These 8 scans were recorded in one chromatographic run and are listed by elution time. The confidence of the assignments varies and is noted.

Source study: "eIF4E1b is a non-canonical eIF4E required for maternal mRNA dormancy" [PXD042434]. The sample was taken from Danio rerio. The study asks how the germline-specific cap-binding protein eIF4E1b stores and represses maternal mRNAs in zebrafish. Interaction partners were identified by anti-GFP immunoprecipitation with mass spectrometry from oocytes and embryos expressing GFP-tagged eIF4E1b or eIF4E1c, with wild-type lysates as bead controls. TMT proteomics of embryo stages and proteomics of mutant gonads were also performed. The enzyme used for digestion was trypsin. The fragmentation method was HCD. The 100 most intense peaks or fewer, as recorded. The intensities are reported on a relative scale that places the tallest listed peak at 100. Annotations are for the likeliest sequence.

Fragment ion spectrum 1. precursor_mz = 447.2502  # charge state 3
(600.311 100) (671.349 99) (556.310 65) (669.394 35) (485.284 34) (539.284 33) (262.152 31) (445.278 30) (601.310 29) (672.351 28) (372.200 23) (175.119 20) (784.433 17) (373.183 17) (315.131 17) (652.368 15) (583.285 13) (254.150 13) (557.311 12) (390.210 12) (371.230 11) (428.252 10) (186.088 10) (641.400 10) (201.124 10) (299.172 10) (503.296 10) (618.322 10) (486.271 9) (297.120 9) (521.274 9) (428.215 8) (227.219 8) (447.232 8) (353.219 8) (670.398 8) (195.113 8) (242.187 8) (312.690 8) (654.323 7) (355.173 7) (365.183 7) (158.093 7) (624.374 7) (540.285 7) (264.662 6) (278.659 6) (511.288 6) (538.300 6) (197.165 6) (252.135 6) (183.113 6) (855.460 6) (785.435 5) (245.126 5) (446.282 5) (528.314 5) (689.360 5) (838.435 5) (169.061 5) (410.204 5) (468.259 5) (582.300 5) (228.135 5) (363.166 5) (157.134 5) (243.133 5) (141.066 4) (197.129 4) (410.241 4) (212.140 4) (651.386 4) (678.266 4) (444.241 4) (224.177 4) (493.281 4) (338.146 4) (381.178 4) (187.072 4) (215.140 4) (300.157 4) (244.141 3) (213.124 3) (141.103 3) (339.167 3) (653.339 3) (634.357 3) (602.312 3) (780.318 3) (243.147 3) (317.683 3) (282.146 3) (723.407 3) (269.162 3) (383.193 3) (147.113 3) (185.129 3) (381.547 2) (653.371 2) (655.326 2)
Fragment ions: -
Possible sequences: no confident match

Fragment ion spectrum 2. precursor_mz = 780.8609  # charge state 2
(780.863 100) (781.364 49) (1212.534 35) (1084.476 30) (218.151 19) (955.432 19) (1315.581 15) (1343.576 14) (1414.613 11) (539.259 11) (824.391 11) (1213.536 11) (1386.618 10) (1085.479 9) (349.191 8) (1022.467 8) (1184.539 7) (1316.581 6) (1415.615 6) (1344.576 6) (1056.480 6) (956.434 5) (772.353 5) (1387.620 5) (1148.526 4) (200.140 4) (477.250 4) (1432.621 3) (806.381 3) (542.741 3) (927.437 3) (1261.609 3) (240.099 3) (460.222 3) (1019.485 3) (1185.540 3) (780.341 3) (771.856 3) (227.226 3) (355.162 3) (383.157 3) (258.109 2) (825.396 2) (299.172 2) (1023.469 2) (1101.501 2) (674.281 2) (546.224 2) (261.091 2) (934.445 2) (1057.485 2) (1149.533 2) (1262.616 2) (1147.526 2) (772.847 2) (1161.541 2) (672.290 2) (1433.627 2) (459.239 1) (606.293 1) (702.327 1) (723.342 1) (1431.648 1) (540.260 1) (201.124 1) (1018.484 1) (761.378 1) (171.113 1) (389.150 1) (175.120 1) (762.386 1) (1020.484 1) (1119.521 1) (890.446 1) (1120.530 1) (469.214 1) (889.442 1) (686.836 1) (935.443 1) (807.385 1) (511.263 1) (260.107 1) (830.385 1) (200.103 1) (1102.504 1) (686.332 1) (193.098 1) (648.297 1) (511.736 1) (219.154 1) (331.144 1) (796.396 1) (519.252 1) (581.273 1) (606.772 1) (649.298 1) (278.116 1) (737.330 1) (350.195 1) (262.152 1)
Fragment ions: 171.113 is internal-GI, 200.140 is y2-H2O, 201.124 is y2-NH3, 218.151 is y2, 219.154 is y2 iso1, 240.099 is internal-EQ-H2O, 258.109 is internal-EQ, 260.107 is internal-QM, 261.091 is internal-ME, 331.144 is internal-QMA, 349.191 is y3, 350.195 is y3 iso1, 355.162 is a4, 383.157 is b4, 389.150 is internal-MEQ, 459.239 is y4-H2O, 460.222 is y4-NH3, 469.214 is b9-H2O++, 477.250 is y4, 511.263 is a5, 511.736 is y9++, 539.259 is b5, 540.260 is b5 iso1, 542.741 is b10++, 546.224 is internal-PSTME, 581.273 is y10-NH3++, 606.293 is y5, 606.772 is b11++, 672.290 is b12++, 674.281 is internal-PSTMEQ, 723.342 is b7, 737.330 is y6, 771.856 is prec-H2O++, 772.353 is prec-NH3++, 772.847 is prec-NH3++ iso1, 780.863 is prec++, 781.364 is prec++ iso1, 796.396 is a8, 806.381 is b8-H2O, 807.385 is b8-H2O iso1, 824.391 is b8, 825.396 is b8 iso1, 927.437 is a9, 955.432 is b9, 956.434 is b9 iso1, 1022.467 is y9, 1023.469 is y9 iso1, 1056.480 is a10, 1057.485 is a10 iso1, 1084.476 is b10, 1085.479 is b10 iso1, 1161.541 is y10-NH3, 1184.539 is a11, 1185.540 is a11 iso1, 1212.534 is b11, 1213.536 is b11 iso1, 1315.581 is a12, 1316.581 is a12 iso1, 1343.576 is b12, 1344.576 is b12 iso1, 1386.618 is a13, 1387.620 is a13 iso1, 1414.613 is b13, 1415.615 is b13 iso1
Possible sequences:
* DN(-nh3)GIRPSTMEQMAK (0.70)

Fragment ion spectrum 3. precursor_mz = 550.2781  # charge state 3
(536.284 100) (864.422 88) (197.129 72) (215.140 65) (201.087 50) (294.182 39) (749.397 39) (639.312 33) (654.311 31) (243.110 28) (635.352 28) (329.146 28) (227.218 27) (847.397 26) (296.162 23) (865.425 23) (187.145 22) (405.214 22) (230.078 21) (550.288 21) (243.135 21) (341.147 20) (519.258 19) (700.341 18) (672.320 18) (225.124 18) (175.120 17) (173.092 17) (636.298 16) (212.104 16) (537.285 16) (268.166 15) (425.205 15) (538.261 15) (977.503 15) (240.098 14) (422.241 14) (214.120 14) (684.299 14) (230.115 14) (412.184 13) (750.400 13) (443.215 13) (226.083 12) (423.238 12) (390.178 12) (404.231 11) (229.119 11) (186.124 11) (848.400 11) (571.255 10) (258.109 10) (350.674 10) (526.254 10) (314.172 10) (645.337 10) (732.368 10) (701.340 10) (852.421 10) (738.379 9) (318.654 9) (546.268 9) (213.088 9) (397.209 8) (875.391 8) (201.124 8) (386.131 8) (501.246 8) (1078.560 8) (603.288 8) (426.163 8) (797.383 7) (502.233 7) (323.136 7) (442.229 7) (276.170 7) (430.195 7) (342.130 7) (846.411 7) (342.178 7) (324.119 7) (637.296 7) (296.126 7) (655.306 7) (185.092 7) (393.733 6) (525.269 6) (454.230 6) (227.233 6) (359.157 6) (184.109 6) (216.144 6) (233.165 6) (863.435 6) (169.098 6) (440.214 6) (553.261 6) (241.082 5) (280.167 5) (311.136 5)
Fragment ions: 173.092 is internal-AE-CO, 186.124 is internal-NV-CO, 201.087 is internal-AE, 201.124 is internal-LN(deam)-CO, 212.104 is internal-QT-H2O, 214.120 is internal-NV, 215.140 is a2, 216.144 is a2 iso1, 225.124 is b2-H2O, 229.119 is internal-LN(deam), 230.078 is internal-N(deam)N, 230.115 is internal-QT, 240.098 is internal-EQ-H2O, 243.110 is internal-NQ, 243.135 is b2, 258.109 is internal-EQ, 276.170 is y2-H2O, 294.182 is y2, 296.162 is b3-H2O, 311.136 is internal-AEQ-H2O, 314.172 is b3, 329.146 is internal-AEQ, 341.147 is internal-EQT-H2O, 342.178 is internal-VNQ, 359.157 is internal-EQT, 390.178 is internal-NQF, 404.231 is y3-H2O, 405.214 is y3-NH3, 422.241 is y3, 425.205 is b4-H2O, 430.195 is internal-AEQT, 442.229 is internal-LAEQ, 443.215 is b4, 519.258 is y4-NH3, 536.284 is y4, 537.285 is y4 iso1, 553.261 is b5-H2O, 635.352 is y5, 654.311 is b6-H2O, 672.320 is b6, 732.368 is y6-NH3, 749.397 is y6, 750.400 is y6 iso1, 847.397 is y7-NH3, 848.400 is y7-NH3 iso1, 864.422 is y7, 865.425 is y7 iso1, 977.503 is y8, 1078.560 is y9
Possible sequences:
* ELAEQTLN(deam)NVNQFK (0.98)
Modified residues: deamidation on N8; Molecular formula: C71H113N19O26; Calculated monoisotopic mass: 1647.8104 Da; Precursor mass error: +1.2 ppm

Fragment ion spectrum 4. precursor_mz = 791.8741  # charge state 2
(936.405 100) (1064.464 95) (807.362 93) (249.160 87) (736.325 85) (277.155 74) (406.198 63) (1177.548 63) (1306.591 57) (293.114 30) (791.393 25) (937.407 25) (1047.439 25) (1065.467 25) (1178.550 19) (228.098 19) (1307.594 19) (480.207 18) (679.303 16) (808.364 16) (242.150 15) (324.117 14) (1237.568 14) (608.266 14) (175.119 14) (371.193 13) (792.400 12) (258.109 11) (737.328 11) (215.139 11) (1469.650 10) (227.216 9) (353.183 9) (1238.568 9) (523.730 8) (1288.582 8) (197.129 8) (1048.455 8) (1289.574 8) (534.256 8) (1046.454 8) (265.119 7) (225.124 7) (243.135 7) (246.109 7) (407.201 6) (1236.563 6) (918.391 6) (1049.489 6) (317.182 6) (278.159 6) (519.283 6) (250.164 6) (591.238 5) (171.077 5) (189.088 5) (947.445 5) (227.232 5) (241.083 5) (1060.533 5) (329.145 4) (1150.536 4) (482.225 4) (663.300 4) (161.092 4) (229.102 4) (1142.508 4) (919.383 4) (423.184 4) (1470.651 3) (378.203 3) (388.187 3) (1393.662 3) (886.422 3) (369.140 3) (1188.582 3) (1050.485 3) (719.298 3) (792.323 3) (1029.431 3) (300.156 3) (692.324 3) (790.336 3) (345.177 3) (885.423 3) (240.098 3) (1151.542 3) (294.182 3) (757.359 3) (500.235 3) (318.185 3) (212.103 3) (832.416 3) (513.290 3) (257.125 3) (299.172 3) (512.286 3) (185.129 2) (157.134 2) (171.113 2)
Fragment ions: 175.119 is y1, 215.139 is internal-EL-CO, 225.124 is internal-EL-H2O, 240.098 is internal-QE-H2O, 242.150 is internal-LQ, 243.135 is internal-EL, 249.160 is a2, 250.164 is a2 iso1, 257.125 is internal-GAQ, 258.109 is internal-QE, 265.119 is internal-YE-CO, 277.155 is b2, 278.159 is b2 iso1, 293.114 is internal-YE, 324.117 is y2, 329.145 is internal-QEA, 353.183 is internal-ELQ-H2O, 371.193 is internal-ELQ, 378.203 is a3, 388.187 is b3-H2O, 406.198 is b3, 407.201 is b3 iso1, 423.184 is y3, 480.207 is y4, 500.235 is internal-ELQE, 519.283 is b4, 523.730 is y10-H2O++, 534.256 is internal-YELQ, 591.238 is y5-NH3, 608.266 is y5, 679.303 is y6, 719.298 is y7-NH3, 736.325 is y7, 737.328 is y7 iso1, 807.362 is y8, 808.364 is y8 iso1, 918.391 is y9-H2O, 936.405 is y9, 937.407 is y9 iso1, 1046.454 is y10-H2O, 1047.439 is y10-NH3, 1064.464 is y10, 1065.467 is y10 iso1, 1177.548 is y11, 1178.550 is y11 iso1, 1288.582 is y12-H2O, 1306.591 is y12, 1307.594 is y12 iso1, 1469.650 is y13, 1470.651 is y13 iso1
Possible sequences:
* IYELQEAGAQGVC[+45.9877]R (0.90)

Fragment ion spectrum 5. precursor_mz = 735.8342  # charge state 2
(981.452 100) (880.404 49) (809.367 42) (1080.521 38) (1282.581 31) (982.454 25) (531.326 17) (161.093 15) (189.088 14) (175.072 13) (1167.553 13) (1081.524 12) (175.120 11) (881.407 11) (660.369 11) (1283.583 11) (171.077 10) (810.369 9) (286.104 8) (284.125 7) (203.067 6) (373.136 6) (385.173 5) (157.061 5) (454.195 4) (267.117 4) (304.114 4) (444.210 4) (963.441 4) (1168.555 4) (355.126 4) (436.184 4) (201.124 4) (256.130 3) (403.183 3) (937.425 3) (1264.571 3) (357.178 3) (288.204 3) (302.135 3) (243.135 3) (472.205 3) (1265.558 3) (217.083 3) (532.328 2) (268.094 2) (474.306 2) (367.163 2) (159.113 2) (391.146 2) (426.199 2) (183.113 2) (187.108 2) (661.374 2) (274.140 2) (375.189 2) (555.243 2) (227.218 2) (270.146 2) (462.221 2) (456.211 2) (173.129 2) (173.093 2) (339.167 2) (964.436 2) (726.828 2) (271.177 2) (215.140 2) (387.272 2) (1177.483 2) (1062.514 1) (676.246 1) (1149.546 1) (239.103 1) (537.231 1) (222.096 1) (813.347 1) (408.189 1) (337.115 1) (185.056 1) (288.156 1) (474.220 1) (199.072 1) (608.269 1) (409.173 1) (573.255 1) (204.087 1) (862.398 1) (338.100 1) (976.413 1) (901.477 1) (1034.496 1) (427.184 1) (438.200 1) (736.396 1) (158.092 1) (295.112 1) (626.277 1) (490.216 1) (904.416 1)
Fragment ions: 158.092 is y1-NH3, 159.113 is internal-SV-CO, 161.093 is a2, 171.077 is b2-H2O, 173.093 is internal-TA, 173.129 is internal-VT-CO, 175.072 is internal-N[+0.9840]S-CO, 175.120 is y1, 183.113 is internal-VT-H2O, 185.056 is internal-N[+0.9840]S-H2O, 187.108 is internal-SV, 189.088 is b2, 199.072 is internal-TN[+0.9840]-H2O, 201.124 is internal-VT, 203.067 is internal-N[+0.9840]S, 217.083 is internal-TN[+0.9840], 270.146 is internal-SVT-H2O, 271.177 is y2-NH3, 284.125 is internal-N[+0.9840]SV-H2O, 286.104 is b3-H2O, 288.156 is internal-SVT, 288.204 is y2, 302.135 is internal-N[+0.9840]SV, 304.114 is b3, 373.136 is b4-H2O, 387.272 is y3, 391.146 is b4, 403.183 is internal-TN[+0.9840]SV, 462.221 is a5, 472.205 is b5-H2O, 474.306 is y4, 490.216 is b5, 531.326 is y5, 532.328 is y5 iso1, 573.255 is b6-H2O, 660.369 is y6, 661.374 is y6 iso1, 726.828 is prec-H2O++, 809.367 is y7, 810.369 is y7 iso1, 862.398 is y8-H2O, 880.404 is y8, 881.407 is y8 iso1, 963.441 is y9-H2O, 964.436 is y9-H2O iso1, 981.452 is y9, 982.454 is y9 iso1, 1062.514 is y10-H2O, 1080.521 is y10, 1081.524 is y10 iso1, 1149.546 is y11-H2O, 1167.553 is y11, 1168.555 is y11 iso1, 1264.571 is y12-H2O, 1265.558 is y12-NH3, 1282.581 is y12, 1283.583 is y12 iso1
Possible sequences:
* STN[+0.9840]SVTAC[+45.9877]EGSVLR (0.90)

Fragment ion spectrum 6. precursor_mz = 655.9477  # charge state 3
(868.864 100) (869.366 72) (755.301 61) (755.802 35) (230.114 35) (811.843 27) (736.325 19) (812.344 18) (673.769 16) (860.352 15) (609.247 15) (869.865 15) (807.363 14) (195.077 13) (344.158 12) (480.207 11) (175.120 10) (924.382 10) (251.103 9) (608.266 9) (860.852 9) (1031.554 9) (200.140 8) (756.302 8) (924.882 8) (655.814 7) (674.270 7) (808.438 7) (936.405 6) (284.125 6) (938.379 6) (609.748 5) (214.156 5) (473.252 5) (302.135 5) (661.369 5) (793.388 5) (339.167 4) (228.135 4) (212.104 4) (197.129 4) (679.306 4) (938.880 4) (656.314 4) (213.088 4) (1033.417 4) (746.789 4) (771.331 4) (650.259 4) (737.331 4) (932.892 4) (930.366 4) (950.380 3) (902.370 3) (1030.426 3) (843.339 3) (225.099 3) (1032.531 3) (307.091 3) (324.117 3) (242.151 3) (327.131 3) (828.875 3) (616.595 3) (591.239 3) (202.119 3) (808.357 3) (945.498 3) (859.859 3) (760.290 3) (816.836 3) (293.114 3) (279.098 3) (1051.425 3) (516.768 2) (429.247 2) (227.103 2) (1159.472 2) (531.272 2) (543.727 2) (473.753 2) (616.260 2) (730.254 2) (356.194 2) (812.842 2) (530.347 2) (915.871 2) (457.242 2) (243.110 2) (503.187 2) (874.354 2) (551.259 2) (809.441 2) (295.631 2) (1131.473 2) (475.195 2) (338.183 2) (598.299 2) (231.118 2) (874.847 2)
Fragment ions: 175.120 is y1, 200.140 is internal-NI-CO, 202.119 is a2, 212.104 is b2-H2O, 213.088 is b2-NH3, 228.135 is internal-NI, 230.114 is b2, 231.118 is b2 iso1, 243.110 is internal-QN, 307.091 is y2-NH3, 324.117 is y2, 327.131 is b3-NH3, 344.158 is b3, 356.194 is internal-QNI, 429.247 is a4, 457.242 is b4, 480.207 is y4, 591.239 is y5-NH3, 608.266 is y5, 673.769 is y12++, 674.270 is y12++ iso1, 679.306 is y6, 736.325 is y7, 737.331 is y7 iso1, 746.789 is y13-NH3++, 755.301 is y13++, 755.802 is y13++ iso1, 756.302 is y13++ iso2, 771.331 is b6, 807.363 is y8, 811.843 is y14++, 812.344 is y14++ iso1, 812.842 is y14++ iso2, 859.859 is y15-H2O++, 860.352 is y15-NH3++, 860.852 is y15-NH3++ iso1, 868.864 is y15++, 869.366 is y15++ iso1, 869.865 is y15++ iso2, 902.370 is b7, 924.382 is y16-NH3++, 924.882 is y16-NH3++ iso1, 932.892 is y16++, 936.405 is y9, 1030.426 is b8, 1131.473 is a9, 1159.472 is b9
Possible sequences:
* TQNIYEMQEAGAQGVC(mmts)R, carrying a sodium ion in place of a proton (+21.982 Da) at an undetermined site (0.40)

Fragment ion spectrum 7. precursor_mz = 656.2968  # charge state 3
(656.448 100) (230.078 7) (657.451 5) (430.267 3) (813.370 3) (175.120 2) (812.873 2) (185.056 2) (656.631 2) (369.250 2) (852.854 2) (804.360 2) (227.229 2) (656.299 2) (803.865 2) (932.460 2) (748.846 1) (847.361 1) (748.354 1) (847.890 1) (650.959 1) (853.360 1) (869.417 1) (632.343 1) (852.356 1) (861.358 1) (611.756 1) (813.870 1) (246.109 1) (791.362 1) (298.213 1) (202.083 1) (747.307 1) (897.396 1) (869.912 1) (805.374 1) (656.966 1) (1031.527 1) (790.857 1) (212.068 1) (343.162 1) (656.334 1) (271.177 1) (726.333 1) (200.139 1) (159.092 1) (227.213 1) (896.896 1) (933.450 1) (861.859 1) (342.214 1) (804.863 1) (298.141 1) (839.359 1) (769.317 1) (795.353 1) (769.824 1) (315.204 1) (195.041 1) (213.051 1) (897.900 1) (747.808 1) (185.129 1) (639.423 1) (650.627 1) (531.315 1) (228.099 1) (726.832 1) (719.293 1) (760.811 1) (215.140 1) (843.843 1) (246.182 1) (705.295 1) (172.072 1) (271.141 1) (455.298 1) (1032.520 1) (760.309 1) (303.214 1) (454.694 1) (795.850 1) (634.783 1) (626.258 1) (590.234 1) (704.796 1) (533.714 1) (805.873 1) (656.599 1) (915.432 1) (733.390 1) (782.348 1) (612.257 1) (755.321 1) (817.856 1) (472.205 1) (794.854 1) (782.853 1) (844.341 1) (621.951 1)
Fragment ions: 159.092 is W immonium, 202.083 is a2, 212.068 is b2-H2O, 213.051 is b2-NH3, 230.078 is b2, 246.182 is y2, 315.204 is y3-H2O, 343.162 is b3, 430.267 is y4, 472.205 is b4, 531.315 is y5, 634.783 is y11++, 650.627 is prec-NH3+++, 650.959 is prec-NH3+++ iso1, 656.299 is prec+++, 748.354 is y13++, 803.865 is y14-H2O++, 804.360 is y14-H2O++ iso1, 804.863 is y14-H2O++ iso2, 812.873 is y14++, 813.370 is y14++ iso1, 813.870 is y14++ iso2, 869.417 is y15++, 869.912 is y15++ iso1
Possible sequences:
* DNIELNQAENAWTPSVK with a calcium ion in place of two protons (+37.947 Da) (unlocalised) (0.40)

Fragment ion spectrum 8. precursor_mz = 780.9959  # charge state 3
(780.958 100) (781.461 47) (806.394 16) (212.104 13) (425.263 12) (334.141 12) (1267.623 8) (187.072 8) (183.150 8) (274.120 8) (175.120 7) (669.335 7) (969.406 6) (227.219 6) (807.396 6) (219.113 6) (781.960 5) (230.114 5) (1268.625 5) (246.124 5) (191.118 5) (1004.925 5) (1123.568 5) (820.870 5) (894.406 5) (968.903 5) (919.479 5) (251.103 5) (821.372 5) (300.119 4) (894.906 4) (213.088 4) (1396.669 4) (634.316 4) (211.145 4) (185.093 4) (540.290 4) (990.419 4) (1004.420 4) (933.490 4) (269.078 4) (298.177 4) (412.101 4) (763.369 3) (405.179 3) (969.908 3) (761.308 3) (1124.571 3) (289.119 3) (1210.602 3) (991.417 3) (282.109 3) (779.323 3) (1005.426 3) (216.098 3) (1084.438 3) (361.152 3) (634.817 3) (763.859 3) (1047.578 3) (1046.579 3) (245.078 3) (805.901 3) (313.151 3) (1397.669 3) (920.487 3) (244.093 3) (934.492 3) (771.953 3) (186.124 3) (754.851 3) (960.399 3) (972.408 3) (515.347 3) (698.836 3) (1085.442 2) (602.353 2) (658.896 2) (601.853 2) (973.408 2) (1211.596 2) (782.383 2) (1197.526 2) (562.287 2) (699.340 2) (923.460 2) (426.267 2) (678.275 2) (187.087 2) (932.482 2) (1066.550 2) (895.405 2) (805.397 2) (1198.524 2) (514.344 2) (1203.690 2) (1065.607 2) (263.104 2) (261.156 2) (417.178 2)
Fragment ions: 175.120 is y1, 187.072 is b2, 334.141 is b3, 405.179 is b4, 412.101 is internal-C[+45.9877]FD, 425.263 is y3, 426.267 is y3 iso1, 540.290 is y4, 562.287 is y9++, 634.316 is y11++, 634.817 is y11++ iso1, 669.335 is y5, 698.836 is y12++, 699.340 is y12++ iso1, 754.851 is y13-NH3++, 806.394 is y6, 807.396 is y6 iso1, 820.870 is y14++, 821.372 is y14++ iso1, 894.406 is y15++, 894.906 is y15++ iso1, 895.405 is y15++ iso2, 919.479 is y7, 920.487 is y7 iso1, 960.399 is y16-NH3++, 968.903 is y16++, 969.406 is y16++ iso1, 969.908 is y16++ iso2, 1004.420 is y17++, 1004.925 is y17++ iso1, 1005.426 is y17++ iso2, 1066.550 is y8, 1123.568 is y9, 1124.571 is y9 iso1, 1210.602 is y10, 1211.596 is y10 iso1, 1267.623 is y11, 1268.625 is y11 iso1, 1396.669 is y12, 1397.669 is y12 iso1
Possible sequences:
* N[+0.9840]AFAC[+45.9877]FDEEGSGFIHEDHLR (0.90)